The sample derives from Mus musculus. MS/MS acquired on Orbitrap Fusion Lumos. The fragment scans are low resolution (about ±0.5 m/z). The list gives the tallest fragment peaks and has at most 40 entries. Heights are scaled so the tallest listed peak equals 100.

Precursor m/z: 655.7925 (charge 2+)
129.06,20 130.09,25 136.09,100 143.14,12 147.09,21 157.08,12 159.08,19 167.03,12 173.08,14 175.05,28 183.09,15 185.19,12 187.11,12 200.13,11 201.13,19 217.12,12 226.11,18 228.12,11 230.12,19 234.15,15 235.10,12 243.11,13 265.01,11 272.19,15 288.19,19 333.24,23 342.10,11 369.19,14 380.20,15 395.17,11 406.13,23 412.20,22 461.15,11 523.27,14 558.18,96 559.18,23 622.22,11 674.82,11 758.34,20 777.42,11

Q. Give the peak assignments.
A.
y1	147.09
y3	333.24
y4	461.15
y5	558.18
y7	758.34
b2	243.11
b3	406.13
y1-H2O	129.06
y1-NH3	130.09
b2-NH3	226.11
b5-H2O	622.22
Y immonium	136.09
y5 iso1	559.18

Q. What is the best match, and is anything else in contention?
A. [Ammonia-loss]-QMYM[Oxidation]SLPQGEK [99%]